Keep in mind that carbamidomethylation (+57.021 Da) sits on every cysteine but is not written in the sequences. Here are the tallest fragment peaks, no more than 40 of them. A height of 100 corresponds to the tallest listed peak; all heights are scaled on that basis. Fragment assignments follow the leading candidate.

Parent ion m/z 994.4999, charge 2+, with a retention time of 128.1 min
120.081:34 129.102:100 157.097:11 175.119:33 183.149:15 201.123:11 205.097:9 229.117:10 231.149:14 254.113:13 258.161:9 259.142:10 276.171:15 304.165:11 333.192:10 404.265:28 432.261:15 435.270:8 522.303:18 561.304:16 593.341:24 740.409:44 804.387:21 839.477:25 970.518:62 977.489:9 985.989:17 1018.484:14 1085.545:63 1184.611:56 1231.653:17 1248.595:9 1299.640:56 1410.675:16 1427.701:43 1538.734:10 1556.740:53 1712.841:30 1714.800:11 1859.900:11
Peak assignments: 175.12 y1 +R | 435.27 y3 +FI | 522.30 y4 +S | 593.34 y5 +A | 740.41 y6 +F | 839.48 y7 +V | 970.52 y8 +M | 1085.55 y9 +D | 1184.61 y10 +V | 1299.64 y11 +D | 1427.70 y12 +Q | 1556.74 y13 +E | 1712.84 y15 +GV | 1859.90 y16 +F | 276.17 b2 +KF | 333.19 b3 +G | 432.26 b4 +V | 561.30 b5 +E | 804.39 b7 +QD | 1018.48 b9 +VD | 1248.60 b11 +MV | 1410.68 y12-NH3 | 1538.73 y13-H2O | 258.16 b2-H2O | 259.14 b2-NH3 | 404.27 a4 | 985.99 precursor-NH3²⁺ | 129.10 internal GV-CO | 157.10 internal GV | 201.12 internal VE-CO | 205.10 internal FG | 229.12 internal VE | 304.17 internal FGV | 120.08 imm F
ID: KFGVEQDVDMVFASFIR (99%)
PTMs: none | Explained intensity: 92% | Backbone bonds with an ion: 15 of 16 | Termini: one end was not made by the enzyme | Residues the ladder does not order: F15-I16

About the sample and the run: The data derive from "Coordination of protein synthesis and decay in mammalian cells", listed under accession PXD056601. Origin (species): Mus musculus. Protein digestion was performed with trypsin. Measured on Orbitrap Exploris 480 (HCD).